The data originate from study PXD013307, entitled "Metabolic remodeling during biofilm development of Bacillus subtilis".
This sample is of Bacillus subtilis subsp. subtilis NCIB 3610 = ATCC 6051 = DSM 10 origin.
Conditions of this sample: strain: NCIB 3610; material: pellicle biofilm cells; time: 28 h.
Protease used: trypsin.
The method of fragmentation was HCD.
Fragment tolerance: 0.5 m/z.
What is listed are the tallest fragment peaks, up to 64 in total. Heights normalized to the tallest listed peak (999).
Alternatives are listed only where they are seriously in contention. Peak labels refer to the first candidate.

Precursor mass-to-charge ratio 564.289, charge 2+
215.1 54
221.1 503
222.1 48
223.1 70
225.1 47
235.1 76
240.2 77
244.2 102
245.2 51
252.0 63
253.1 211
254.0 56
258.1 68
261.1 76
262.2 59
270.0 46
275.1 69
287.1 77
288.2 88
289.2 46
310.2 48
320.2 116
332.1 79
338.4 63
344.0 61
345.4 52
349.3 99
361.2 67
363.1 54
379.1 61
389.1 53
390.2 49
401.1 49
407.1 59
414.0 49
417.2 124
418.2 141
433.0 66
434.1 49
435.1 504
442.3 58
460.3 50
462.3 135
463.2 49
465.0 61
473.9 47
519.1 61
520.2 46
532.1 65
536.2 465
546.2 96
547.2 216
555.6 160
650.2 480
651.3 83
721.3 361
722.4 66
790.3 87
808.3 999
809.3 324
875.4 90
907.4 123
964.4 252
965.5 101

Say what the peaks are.
349.3 -> y3, 462.3 -> y4, 650.2 -> y6, 721.3 -> y7, 808.3 -> y8, 907.4 -> y9, 964.4 -> y10, 221.1 -> b2, 320.2 -> b3, 407.1 -> b4, 244.2 -> y2-18, 332.1 -> y3-17, 546.2 -> y5-17, 790.3 -> y8-18, 389.1 -> b4-18, 460.3 -> b5-18, 547.2 -> b6-18, 379.1 -> a4, 555.6 -> prec-18^2, 463.2 -> y4 iso1, 651.3 -> y6 iso1, 722.4 -> y7 iso1, 809.3 -> y8 iso1, 965.5 -> y10 iso1

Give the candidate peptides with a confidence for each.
{"YGVSASTISSR": "very strong, 99%"}

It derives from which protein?
Uncharacterized protein YccF (yccF, O34478), residues 327 to 337.

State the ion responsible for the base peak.
m/z 808.3 is labelled y8, which refers to the last 8 residues (SASTISSR), charge 1+.

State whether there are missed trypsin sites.
None were missed.